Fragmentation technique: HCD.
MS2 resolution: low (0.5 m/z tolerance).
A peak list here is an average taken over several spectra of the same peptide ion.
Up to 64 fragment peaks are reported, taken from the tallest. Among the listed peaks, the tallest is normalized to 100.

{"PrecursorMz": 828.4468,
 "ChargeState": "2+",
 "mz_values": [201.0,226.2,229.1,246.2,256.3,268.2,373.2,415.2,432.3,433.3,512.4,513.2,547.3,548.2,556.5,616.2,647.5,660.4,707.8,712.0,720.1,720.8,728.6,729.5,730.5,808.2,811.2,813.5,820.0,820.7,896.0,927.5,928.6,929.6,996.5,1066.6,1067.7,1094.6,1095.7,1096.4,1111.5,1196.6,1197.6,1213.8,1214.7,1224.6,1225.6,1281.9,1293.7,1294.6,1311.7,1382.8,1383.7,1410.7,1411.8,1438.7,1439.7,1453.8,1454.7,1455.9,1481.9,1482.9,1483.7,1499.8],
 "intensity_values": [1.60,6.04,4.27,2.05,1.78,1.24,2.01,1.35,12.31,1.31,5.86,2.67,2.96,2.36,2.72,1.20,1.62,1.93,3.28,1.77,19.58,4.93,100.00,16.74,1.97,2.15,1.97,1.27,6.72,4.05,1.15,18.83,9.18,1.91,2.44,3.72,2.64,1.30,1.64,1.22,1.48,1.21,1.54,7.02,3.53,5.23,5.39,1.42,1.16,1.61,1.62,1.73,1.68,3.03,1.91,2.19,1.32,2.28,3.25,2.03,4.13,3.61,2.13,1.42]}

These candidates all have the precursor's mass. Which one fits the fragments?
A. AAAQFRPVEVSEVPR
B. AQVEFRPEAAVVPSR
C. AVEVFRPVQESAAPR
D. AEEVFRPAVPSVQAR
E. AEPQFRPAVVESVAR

AEPQFRPAVVESVAR (E). Matched b and y ions stand at 1 for A, 3 for B, 1 for C, 8 for D and 16 for E.

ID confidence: secure
Fragment annotation: 229.1 is y2-NH3, 246.2 is y2, 432.3 is y4, 433.3 is y4 13C, 660.4 is y6, 728.6 is y13^2+, 927.5 is y9, 928.6 is y9 13C, 996.5 is b9, 1066.6 is y10-NH3, 1213.8 is y11-NH3, 1214.7 is y11-NH3 13C, 1224.6 is b11, 1311.7 is b12, 1410.7 is b13, 1411.8 is b13 13C, 1438.7 is y13-NH3, 1439.7 is y13-NH3 13C, 1453.8 is a14, 1481.9 is b14, 1482.9 is b14 13C